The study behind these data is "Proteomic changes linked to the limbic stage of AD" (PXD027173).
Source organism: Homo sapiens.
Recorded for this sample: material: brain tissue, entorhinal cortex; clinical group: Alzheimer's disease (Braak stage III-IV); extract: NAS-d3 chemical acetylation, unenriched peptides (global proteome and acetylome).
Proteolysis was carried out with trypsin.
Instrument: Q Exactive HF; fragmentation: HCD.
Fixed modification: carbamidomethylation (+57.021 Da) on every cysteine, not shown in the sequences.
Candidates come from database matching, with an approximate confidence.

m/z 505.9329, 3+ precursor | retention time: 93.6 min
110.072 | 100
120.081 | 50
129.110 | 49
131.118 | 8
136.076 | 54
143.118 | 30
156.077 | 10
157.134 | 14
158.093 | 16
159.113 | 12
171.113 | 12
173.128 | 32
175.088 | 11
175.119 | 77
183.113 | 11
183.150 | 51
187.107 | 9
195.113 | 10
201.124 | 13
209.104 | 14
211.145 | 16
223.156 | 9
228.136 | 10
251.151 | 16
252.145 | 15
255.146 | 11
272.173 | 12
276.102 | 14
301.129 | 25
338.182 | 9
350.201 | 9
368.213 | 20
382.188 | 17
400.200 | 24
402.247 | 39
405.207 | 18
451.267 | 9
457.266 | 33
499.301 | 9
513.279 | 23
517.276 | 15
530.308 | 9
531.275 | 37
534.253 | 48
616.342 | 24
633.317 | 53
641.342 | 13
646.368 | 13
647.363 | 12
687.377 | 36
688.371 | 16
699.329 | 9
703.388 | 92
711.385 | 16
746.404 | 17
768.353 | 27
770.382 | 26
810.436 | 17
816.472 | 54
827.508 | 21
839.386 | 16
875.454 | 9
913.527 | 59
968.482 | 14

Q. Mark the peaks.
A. H immonium 110.07; y1 175.12; Y immonium 136.08; y5 633.32; y4 534.25; b6 770.38; b2 301.13; b3 400.20; b4 513.28; y3 405.21; y6 746.40; b3-H2O 382.19; y1-NH3 158.09; b5 641.34; y7 875.45

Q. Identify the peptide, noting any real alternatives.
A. HYVLQELVETER
Estimated confidence: very high
Lower-ranked matches: none

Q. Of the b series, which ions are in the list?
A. b2, b3, b4, b5 and b6.

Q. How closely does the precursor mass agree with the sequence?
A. That is an error of +2.6 ppm, since the calculated m/z is 505.9316.

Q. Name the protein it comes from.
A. Triple functional domain protein (TRIO, O75962), residues 1971 to 1982.